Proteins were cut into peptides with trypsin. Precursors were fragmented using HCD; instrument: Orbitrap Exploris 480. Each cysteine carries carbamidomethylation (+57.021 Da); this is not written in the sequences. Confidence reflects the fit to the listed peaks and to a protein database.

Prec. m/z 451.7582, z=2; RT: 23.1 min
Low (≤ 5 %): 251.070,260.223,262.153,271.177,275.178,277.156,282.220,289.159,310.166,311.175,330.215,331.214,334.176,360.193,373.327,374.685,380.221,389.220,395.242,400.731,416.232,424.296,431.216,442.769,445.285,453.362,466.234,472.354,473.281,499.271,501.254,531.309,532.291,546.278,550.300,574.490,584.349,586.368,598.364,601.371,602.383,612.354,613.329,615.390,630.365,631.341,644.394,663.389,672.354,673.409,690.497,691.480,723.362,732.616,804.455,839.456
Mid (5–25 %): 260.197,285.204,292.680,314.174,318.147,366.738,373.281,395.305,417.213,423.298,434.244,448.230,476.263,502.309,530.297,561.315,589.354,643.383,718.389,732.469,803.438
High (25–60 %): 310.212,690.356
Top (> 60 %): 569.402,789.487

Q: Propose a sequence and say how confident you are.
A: VIELWSR
Confidence in the match: almost certain
Could also be: none

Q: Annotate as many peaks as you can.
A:
- 262.15: y2
- 448.23: y3
- 561.32: y4
- 690.36: y5
- 803.44: y6
Probable second peptide in the scan: IGYPVIIK, 2+, precursor 451.79. Ions: y2 260.20, b3 334.18, y3 373.28, b5 530.30, y5 569.40, b6 643.38, y6 732.47, y7 789.49